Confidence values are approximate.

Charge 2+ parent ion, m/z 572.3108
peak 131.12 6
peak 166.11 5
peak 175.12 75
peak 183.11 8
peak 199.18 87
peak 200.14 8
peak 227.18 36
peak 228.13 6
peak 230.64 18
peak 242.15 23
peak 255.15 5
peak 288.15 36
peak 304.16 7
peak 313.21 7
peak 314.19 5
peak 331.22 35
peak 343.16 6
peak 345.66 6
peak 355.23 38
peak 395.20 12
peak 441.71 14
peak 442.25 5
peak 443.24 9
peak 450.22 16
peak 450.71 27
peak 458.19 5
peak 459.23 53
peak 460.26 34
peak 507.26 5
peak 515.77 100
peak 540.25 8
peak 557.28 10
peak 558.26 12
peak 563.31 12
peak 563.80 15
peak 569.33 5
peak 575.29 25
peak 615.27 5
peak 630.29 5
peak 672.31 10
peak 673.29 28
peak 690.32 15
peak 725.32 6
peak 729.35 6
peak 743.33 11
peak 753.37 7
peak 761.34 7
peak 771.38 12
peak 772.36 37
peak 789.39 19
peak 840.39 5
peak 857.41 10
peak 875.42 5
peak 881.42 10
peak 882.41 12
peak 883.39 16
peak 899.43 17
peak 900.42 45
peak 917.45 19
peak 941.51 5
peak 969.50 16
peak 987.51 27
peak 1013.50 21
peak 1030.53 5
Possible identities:
- ILQVDDERR (0.99)
Error: +2.3 ppm | Intensity explained: 83% | Bond coverage: 8 of 8 | Residues the ladder does not order: none
Peak assignments:
mz,ion
175.12,y1
199.18,a2
200.14,internal-QV-CO
227.18,b2
228.13,internal-QV
242.15,internal-LQ
288.15,y4++
313.21,y2-H2O
314.19,y2-NH3
331.22,y2
343.16,internal-QVD
345.66,y5++
355.23,b3
395.20,y6++
442.25,y3-H2O
443.24,y3-NH3
450.22,y7-H2O++
450.71,y7-NH3++
458.19,internal-QVDD
459.23,y7++
460.26,y3
507.26,y8-NH3++
515.77,y8++
557.28,y4-H2O
558.26,y4-NH3
563.31,precursor-H2O++
563.80,precursor-NH3++
569.33,b5
575.29,y4
672.31,y5-H2O
673.29,y5-NH3
690.32,y5
771.38,y6-H2O
772.36,y6-NH3
789.39,y6
899.43,y7-H2O
900.42,y7-NH3
917.45,y7
941.51,a8
969.50,b8
1013.50,y8-NH3
1030.53,y8

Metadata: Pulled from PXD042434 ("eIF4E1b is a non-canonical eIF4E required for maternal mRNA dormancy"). Species sampled: Danio rerio. The digest was prepared with trypsin. Dissociation method: HCD.